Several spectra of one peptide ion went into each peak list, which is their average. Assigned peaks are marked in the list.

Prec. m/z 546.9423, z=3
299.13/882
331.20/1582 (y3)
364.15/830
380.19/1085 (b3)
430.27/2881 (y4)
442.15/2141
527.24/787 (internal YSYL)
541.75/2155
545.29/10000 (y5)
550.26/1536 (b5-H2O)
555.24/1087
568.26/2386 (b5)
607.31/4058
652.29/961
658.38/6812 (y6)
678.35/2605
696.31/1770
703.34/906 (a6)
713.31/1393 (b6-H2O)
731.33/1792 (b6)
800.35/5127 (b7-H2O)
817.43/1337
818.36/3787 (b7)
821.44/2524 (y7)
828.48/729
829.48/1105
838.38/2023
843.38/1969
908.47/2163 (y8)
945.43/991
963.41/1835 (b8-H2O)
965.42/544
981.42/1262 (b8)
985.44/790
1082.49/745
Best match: HLETSYSYLDVVGR
Posterior probability: 0.99
Modified residues: none
Formula: C73H111N19O24
Intensity explained: 64%
Bonds covered: 8 of 13
Residues the ladder does not order: H1-E3, T4-S5, V12-R14

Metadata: organism=Zea mays. Spectra were acquired by CID fragmentation.